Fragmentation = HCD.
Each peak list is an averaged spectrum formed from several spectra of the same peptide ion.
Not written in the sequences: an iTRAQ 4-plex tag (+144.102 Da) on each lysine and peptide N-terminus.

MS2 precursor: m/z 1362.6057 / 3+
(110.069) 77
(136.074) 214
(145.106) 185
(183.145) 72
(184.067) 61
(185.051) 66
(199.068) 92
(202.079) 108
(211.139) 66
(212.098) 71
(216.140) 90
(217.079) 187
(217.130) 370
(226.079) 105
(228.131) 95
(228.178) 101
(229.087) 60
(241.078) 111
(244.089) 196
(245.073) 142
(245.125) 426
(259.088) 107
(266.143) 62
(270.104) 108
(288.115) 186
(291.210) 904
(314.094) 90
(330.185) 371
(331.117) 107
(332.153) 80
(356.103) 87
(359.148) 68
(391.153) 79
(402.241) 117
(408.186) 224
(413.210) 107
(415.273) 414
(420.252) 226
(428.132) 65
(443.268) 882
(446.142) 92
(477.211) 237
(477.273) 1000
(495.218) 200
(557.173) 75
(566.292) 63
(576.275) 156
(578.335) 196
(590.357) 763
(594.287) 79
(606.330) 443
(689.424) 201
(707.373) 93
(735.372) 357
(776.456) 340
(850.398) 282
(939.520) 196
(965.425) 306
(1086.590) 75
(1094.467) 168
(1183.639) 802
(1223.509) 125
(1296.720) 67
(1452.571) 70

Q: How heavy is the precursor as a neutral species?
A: Taking the proton mass 1.00728 off the m/z and then multiplying by 3 gives 4084.795 Da.

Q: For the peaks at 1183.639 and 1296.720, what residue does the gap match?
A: Gap of 113.081 observed, consistent with residue mass 113.084 for leucine or isoleucine (L/I).

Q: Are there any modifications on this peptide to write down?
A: The answer is no.

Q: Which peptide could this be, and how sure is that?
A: {"ANLYEDDEENDEEEDSNEFASEAIPFYSVLGEK": "confident"}

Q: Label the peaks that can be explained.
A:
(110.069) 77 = unknown
(136.074) 214 = immonium Y
(145.106) 185 = cleaved tag
(183.145) 72 = internal-IP-CO
(184.067) 61 = internal-SN-H2O
(185.051) 66 = unknown
(199.068) 92 = internal-SE-H2O
(202.079) 108 = internal-SN
(211.139) 66 = internal-IP
(212.098) 71 = unknown
(216.140) 90 = b1
(217.079) 187 = internal-SE
(217.130) 370 = internal-PF-CO
(226.079) 105 = internal-EN-H2O
(228.131) 95 = internal-NL
(228.178) 101 = unknown
(229.087) 60 = unknown
(241.078) 111 = internal-EE-H2O
(244.089) 196 = internal-EN
(245.073) 142 = internal-ED
(245.125) 426 = internal-PF
(259.088) 107 = internal-EE
(266.143) 62 = unknown
(270.104) 108 = internal-ASE-H2O
(288.115) 186 = internal-ASE
(291.210) 904 = y1
(314.094) 90 = unknown
(330.185) 371 = b2
(331.117) 107 = internal-SNE
(332.153) 80 = unknown
(356.103) 87 = unknown
(359.148) 68 = internal-ASEA
(391.153) 79 = internal-NEF
(402.241) 117 = y2-H2O
(408.186) 224 = internal-PFY
(413.210) 107 = unknown
(415.273) 414 = a3
(420.252) 226 = y2
(428.132) 65 = unknown
(443.268) 882 = b3
(446.142) 92 = internal-EDSN
(477.211) 237 = unknown
(477.273) 1000 = y3
(495.218) 200 = internal-PFYS
(557.173) 75 = unknown
(566.292) 63 = unknown
(576.275) 156 = unknown
(578.335) 196 = a4
(590.357) 763 = y4
(594.287) 79 = internal-PFYSV
(606.330) 443 = b4
(689.424) 201 = y5
(707.373) 93 = a5
(735.372) 357 = b5
(776.456) 340 = y6
(850.398) 282 = b6
(939.520) 196 = y7
(965.425) 306 = b7
(1086.590) 75 = y8
(1094.467) 168 = b8
(1183.639) 802 = y9
(1223.509) 125 = b9
(1296.720) 67 = y10
(1452.571) 70 = b11

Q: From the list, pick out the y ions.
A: y1, y2, y3, y4, y5, y6, y7, y8, y9 and y10.

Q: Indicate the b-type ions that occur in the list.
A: b1, b2, b3, b4, b5, b6, b7, b8, b9 and b11.

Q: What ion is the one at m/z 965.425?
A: The peak at m/z 965.425 comes from b7, that is, the first 7 residues (ANLYEDD), charge 1+.